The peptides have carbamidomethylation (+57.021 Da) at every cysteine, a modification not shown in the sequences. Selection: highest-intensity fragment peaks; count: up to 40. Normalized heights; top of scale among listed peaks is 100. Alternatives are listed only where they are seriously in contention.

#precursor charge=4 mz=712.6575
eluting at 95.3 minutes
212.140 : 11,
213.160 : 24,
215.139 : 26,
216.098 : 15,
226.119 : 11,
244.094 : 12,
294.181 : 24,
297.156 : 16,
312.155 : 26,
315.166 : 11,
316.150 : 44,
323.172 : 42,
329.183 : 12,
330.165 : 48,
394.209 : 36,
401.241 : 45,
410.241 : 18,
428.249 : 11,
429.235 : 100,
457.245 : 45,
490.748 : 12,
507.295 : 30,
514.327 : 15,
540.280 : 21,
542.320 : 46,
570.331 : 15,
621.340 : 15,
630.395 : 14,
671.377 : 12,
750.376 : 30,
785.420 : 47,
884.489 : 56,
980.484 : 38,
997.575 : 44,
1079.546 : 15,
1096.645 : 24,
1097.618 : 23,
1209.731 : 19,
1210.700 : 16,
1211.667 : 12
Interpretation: ITDVIPPQAINEFTVLVLVNTIYFK
Match confidence: 99%
PTMs: none
Precursor mass error: +6.1 ppm
Protein match: Antithrombin-III (SERPINC1, P41361)
Taxon: Bos taurus
Measured neutral mass: 2846.601 Da
Annotated peaks: 429.235 (b4), 884.489 (y7), 330.165 (b3), 785.420 (y6), 542.320 (b5), 401.241 (a4), 457.245 (y3), 997.575 (y8), 316.150 (int TDV), 323.172 (int PPQ), 394.209 (int PPQA), 507.295 (int PPQAI), 312.155 (b3-H2O), 215.139 (b2), 1096.645 (y9), 294.181 (y2), 213.160 (int VI), 1209.731 (y10), 410.241 (int PQAI), 297.156 (int PQA), 514.327 (a5), 570.331 (y4), 621.340 (int PPQAIN), 216.098 (int NT), 244.094 (int NE), 671.377 (y5), 329.183 (int NTI), 315.166 (int VNT), 226.119 (int PQ), 428.249 (int LVNT)

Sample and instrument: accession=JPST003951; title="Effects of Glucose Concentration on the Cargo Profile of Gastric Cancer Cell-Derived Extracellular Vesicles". Sample source (organism): Mus musculus. Recorded for this sample: strain: GAN-KP gastric cancer cells; material: extracellular vesicles from conditioned medium. The proteins were cleaved with trypsin. Note that the instrument was Q Exactive.